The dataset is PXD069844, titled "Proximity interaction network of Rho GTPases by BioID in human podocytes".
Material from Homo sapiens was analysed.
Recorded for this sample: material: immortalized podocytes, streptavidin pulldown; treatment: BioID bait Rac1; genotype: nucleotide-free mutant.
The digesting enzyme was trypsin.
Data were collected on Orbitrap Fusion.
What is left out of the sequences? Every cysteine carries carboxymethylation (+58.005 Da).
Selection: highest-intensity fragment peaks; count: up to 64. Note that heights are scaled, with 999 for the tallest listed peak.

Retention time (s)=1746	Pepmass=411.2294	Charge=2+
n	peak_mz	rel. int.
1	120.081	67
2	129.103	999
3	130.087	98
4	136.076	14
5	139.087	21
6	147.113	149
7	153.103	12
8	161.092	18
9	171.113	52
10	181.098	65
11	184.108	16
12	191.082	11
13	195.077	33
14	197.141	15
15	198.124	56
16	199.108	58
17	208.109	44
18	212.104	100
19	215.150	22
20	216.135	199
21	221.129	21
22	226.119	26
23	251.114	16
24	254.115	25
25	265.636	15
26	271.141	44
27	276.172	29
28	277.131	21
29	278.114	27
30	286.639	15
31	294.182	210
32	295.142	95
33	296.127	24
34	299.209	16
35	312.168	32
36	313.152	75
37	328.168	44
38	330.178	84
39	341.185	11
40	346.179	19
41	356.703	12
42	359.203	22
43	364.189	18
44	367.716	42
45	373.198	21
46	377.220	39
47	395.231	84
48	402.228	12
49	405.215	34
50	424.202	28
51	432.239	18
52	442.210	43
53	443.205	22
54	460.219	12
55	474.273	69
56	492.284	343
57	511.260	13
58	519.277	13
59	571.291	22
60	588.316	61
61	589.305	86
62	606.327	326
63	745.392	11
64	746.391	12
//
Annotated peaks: 147.113 [y1+ +K] | 294.182 [y2+ +F] | 395.231 [y3+ +T] | 492.284 [y4+ +P] | 606.327 [y5+ +N] | 367.716 [y6++ +K] | 216.135 [b2+ +SK] | 330.178 [b3+ +N] | 129.103 [y1-H2O+] | 130.087 [y1-NH3+] | 276.172 [y2-H2O+] | 377.220 [y3-H2O+] | 474.273 [y4-H2O+] | 588.316 [y5-H2O+] | 589.305 [y5-NH3+] | 359.203 [y6-NH3++] | 198.124 [b2-H2O+] | 199.108 [b2-NH3+] | 312.168 [b3-H2O+] | 313.152 [b3-NH3+] | 402.228 [precursor-H2O++] | 184.108 [NP-CO internal] | 212.104 [NP internal] | 328.168 [PTF-H2O internal] | 346.179 [PTF internal] | 460.219 [NPTF internal] | 120.081 [immonium F]
Peptide: SKNPTFK
Chance of being right: 99%
Calculated monoisotopic mass: 820.4443 Da
Error: -0.1 ppm
Order not fixed by the main ion series: none